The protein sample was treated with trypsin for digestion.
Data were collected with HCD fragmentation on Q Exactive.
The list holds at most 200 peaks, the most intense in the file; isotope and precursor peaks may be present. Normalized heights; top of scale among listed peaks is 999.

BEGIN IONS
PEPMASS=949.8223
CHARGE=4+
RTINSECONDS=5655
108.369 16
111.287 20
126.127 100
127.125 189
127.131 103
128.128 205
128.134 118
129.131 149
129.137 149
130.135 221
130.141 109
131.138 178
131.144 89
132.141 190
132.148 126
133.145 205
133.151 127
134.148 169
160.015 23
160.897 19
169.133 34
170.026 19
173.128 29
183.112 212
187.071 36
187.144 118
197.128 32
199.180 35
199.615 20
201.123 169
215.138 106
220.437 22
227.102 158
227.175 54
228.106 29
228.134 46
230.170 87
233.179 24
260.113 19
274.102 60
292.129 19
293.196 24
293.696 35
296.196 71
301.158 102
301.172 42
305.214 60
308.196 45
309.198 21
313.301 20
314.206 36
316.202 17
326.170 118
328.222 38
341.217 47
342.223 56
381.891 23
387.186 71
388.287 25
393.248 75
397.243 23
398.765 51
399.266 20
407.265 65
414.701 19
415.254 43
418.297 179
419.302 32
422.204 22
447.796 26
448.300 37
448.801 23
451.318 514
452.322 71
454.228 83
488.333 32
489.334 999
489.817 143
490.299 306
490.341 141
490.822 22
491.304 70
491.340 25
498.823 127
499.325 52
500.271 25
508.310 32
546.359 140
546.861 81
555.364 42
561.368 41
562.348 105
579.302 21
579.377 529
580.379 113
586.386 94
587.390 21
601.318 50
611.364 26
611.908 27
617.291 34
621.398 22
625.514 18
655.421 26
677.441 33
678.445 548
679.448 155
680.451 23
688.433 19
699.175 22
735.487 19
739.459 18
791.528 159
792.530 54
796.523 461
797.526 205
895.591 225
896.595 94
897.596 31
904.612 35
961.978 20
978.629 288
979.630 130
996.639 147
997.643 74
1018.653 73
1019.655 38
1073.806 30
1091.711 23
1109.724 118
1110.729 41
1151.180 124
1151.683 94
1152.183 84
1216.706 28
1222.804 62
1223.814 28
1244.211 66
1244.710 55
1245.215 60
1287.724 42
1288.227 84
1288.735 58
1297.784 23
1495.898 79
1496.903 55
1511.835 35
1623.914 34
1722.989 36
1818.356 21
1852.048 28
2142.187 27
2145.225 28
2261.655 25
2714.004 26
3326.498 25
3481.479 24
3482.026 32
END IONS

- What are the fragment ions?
  y1 = 451.32 | y2 = 579.38 | y3 = 678.45 | y4 = 791.53 | y5 = 904.61 | y6 = 1018.65 | y17++ = 1151.18 | y19++ = 1244.21 | y20++ = 1287.72 | b1 = 418.30 | b2 = 489.33 | b3 = 586.39 | b5 = 796.52 | b6 = 895.59 | b7 = 996.64 | b8 = 1109.72 | b9 = 1222.80 | b12 = 1495.90 | y2-H2O = 561.37 | y2-NH3 = 562.35 | b7-H2O = 978.63 | b8-H2O = 1091.71 | internal-VT-CO = 173.13 | internal-VT-H2O = 183.11 | internal-GE = 187.07 | internal-TL-CO = 187.14 | internal-TL-H2O = 197.13 | internal-LL-CO = 199.18 | internal-VT = 201.12 | internal-TL = 215.14 | internal-EP = 227.10 | internal-LL = 227.18 | internal-VQ = 228.13 | internal-SGE = 274.10 | internal-QY = 292.13 | internal-LVT-H2O = 296.20 | internal-PPL = 308.20 | internal-LVT = 314.21 | internal-PEV = 326.17 | internal-TLL = 328.22 | internal-INL = 341.22 | internal-LSGE = 387.19 | internal-PPLV = 407.27 | internal-TLLS = 415.25 | internal-PEVQ = 454.23 | internal-PPLVT = 508.31 | internal-PEVQY = 617.29 | internal-PPLVTL = 621.40 | tag ion = 305.21 | tag reporter = 126.13 | tag reporter = 127.13 | tag reporter = 127.13 | tag reporter = 128.13 | tag reporter = 128.13 | tag reporter = 129.13 | tag reporter = 129.14 | tag reporter = 130.14 | tag reporter = 130.14 | tag reporter = 131.14 | tag reporter = 131.14 | tag reporter = 132.14 | tag reporter = 132.15 | tag reporter = 133.15 | tag reporter = 133.15 | tag reporter = 134.15 | internal-EP M+1 = 228.11 | internal-PPL M+1 = 309.20 | b1 M+1 = 419.30 | y1 M+1 = 452.32 | b2 M+1 = 490.34 | b2 M+2 = 491.34 | y2 M+1 = 580.38 | b3 M+1 = 587.39 | y3 M+1 = 679.45 | y3 M+2 = 680.45 | y4 M+1 = 792.53 | b5 M+1 = 797.53 | b6 M+1 = 896.60 | b6 M+2 = 897.60 | b7-H2O M+1 = 979.63 | b7 M+1 = 997.64 | y6 M+1 = 1019.66 | b8 M+1 = 1110.73 | y17++ M+1 = 1151.68 | y17++ M+2 = 1152.18 | b9 M+1 = 1223.81 | y19++ M+1 = 1244.71 | y19++ M+2 = 1245.22 | y20++ M+1 = 1288.23 | y20++ M+2 = 1288.74 | b12 M+1 = 1496.90

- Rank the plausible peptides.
  [TMTpro]-LAPPLVTLLSGEPEVQYVALRNINLIVQK[TMTpro] (confidence 0.99)

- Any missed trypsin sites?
  Cleavage was missed after R21, for a total of 1.

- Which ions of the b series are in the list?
  b1, b2, b3, b5, b6, b7, b8, b9 and b12.